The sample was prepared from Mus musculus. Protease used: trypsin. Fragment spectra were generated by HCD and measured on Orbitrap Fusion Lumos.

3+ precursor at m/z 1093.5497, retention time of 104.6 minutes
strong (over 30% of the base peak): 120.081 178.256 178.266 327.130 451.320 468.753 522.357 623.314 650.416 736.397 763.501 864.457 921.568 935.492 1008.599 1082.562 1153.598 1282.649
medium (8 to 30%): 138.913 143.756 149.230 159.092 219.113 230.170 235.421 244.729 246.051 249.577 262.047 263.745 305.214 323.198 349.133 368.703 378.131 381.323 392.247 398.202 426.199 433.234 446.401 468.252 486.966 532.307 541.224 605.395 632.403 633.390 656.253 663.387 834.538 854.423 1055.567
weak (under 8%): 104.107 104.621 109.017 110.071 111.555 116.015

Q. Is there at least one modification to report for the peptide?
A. Modified: yes (a TMTpro tag on the N-terminus, carbamidomethylation on C3 and a TMTpro tag on K24).

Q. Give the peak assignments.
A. y1 (451.32), y2 (522.36), y3 (650.42), y4 (763.50), y5 (834.54), y6 (921.57), y7 (1008.60), b1 (392.25), b3 (623.31), b4 (736.40), b5 (864.46), b6 (935.49), b7 (1082.56), b8 (1153.60), b9 (1282.65), y3-H2O (632.40), y3-NH3 (633.39), AF internal (219.11), PDN internal (327.13), DDF internal (378.13), PDNV internal (426.20), PDNVD internal (541.22), PDNVDD internal (656.25), immonium F (120.08), immonium W (159.09), whole tag (305.21)

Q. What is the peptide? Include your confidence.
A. [+304.2071]-SAC[+57.0215]LQAFAEPDNVDDFWSSALQAK[+304.2071] - 99%

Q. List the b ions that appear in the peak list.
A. b1, b3, b4, b5, b6, b7, b8 and b9.

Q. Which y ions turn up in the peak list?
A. y1, y2, y3, y4, y5, y6 and y7.